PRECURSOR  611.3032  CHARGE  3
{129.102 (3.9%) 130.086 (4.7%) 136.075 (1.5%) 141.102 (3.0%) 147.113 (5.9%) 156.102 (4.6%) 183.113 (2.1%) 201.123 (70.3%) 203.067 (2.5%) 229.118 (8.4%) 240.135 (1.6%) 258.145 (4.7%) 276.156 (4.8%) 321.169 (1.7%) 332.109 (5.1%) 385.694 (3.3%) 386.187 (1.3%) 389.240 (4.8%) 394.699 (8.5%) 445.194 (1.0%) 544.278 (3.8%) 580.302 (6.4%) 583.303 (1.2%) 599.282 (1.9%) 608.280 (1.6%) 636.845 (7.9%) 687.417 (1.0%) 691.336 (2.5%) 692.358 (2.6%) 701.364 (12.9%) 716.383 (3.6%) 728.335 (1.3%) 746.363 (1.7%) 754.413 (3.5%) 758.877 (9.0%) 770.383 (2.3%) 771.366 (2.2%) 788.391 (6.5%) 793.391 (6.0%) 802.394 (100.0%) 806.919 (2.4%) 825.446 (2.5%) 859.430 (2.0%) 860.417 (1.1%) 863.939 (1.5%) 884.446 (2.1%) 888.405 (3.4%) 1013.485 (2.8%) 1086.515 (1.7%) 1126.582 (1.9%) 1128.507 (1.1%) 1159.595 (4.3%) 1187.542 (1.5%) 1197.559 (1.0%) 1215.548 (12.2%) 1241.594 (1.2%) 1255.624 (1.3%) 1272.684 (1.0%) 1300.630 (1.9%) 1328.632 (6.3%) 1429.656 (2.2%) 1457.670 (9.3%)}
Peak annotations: 147.113 -> y1 +K, 276.156 -> y2 +E, 389.240 -> y3 +L, 716.383 -> y6 +PTE, 1159.595 -> y10, 580.302 -> y10^2, 1272.684 -> y11 +L, 636.845 -> y11^2, 701.364 -> y12^2 +E, 758.877 -> y13^2 +D, 802.394 -> y14^2 +S, 229.118 -> b2 +DI, 129.102 -> y1-18, 130.086 -> y1-17, 258.145 -> y2-18, 692.358 -> y12-18^2, 793.391 -> y14-18^2, 201.123 -> a2, 203.067 -> internal SD, 332.109 -> internal SDE, 445.194 -> internal ISDE
Putative peptide: DISDELGTREPTELEK, probability 99%
Formula: C76H126N20O32 | Error: +1.7 ppm | Matched intensity: 70% | Bonds covered: 9 of 15 | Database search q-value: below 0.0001 | Protein match: Inner membrane complex protein IMC2A (IMC2A, S8G6H2) | Taxon: Toxoplasma gondii

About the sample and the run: The origin of the sample is Toxoplasma gondii ME49. Recorded for this sample: strain: ME49; extract: in-gel tryptic digest. The digestion used trypsin. The mass spectrometer used for acquisition was Orbitrap Eclipse.